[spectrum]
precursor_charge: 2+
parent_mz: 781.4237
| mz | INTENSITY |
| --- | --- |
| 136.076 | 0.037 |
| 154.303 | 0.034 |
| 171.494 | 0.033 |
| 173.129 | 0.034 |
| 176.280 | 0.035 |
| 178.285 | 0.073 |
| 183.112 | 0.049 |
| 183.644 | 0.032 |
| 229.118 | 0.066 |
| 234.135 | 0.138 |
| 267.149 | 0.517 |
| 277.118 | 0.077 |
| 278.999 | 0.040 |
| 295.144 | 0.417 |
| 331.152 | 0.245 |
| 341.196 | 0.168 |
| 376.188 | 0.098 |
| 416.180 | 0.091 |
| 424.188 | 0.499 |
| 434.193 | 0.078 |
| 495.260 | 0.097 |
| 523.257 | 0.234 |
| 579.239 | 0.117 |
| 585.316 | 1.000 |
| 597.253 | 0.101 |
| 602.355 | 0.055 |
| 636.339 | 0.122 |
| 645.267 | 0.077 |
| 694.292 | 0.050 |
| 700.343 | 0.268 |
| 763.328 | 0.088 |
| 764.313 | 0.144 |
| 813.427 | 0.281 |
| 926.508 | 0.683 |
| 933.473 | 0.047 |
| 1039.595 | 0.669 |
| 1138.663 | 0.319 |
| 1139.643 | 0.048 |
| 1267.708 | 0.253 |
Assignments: 341.20: y2+ +H[+57.0215]K; 585.32: y4+ +PF; 700.34: y5+ +D; 813.43: y6+ +I; 926.51: y7+ +L; 1039.60: y8+ +I; 1138.66: y9+ +V; 1267.71: y10+ +E; 295.14: b2+ +FF; 424.19: b3+ +E; 523.26: b4+ +V; 636.34: b5+ +I; 267.15: a2+; 495.26: a4+; 229.12: internal-EV; 277.12: internal-FE; 376.19: internal-FEV
ID: FFEVILIDPFH[+57.0215]K
Posterior probability: 75%
Precursor neutral mass: 1560.833 Da

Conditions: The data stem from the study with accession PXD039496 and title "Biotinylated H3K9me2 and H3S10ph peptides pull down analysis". Species: Mus musculus. The sample: strain: EGFP-SSC cell line; material: spermatogonial stem cell lysate; treatment: H3S10ph peptide bait; time: 48 h differentiation co-culture; extract: biotin-streptavidin peptide pull-down, on-bead digest. Peptides were produced with trypsin as the protease. The measurements were made on Orbitrap Fusion Lumos. Note that fragments of known charge are reported as if singly charged.